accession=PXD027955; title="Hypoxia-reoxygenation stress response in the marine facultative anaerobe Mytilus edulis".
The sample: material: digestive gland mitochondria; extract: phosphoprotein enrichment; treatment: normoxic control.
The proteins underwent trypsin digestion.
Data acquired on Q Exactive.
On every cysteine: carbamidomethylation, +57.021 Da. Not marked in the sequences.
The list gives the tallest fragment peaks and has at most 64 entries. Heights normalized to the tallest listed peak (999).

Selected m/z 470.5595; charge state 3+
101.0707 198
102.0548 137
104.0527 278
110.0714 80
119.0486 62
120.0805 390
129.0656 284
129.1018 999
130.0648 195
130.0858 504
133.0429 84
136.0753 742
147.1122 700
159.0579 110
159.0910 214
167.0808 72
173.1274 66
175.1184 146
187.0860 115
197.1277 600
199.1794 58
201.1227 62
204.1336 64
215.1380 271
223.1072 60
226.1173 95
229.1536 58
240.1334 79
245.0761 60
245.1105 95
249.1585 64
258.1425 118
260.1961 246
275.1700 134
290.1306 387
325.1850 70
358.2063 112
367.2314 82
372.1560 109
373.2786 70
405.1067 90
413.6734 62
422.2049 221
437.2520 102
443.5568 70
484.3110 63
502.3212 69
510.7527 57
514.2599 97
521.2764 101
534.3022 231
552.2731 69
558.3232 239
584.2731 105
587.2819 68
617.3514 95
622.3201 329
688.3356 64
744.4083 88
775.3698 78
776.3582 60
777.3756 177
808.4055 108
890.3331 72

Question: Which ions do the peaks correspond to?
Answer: 147.1122: y1+, 260.1961: y2+, 373.2786: y3+, 502.3212: y4+, 617.3514: y5+, 777.3756: y6+, 510.7527: y8++, 584.2731: y9++, 129.1018: y1-H2O+, 130.0858: y1-NH3+, 484.3110: y4-H2O+, 552.2731: y9-CH4SO++, 372.1560: b3-H2O+, 890.3331: b7-H2O+, 102.0548: a1+, 215.1380: a2+, 405.1067: CDE internal, 104.0527: Imm-M, 133.0429: Imm-C(cam)

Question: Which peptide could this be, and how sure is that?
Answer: EIM[Oxidation]DKCDEIIK (confidence 0.99)

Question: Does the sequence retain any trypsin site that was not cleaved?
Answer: Count: 1. Location: after K5.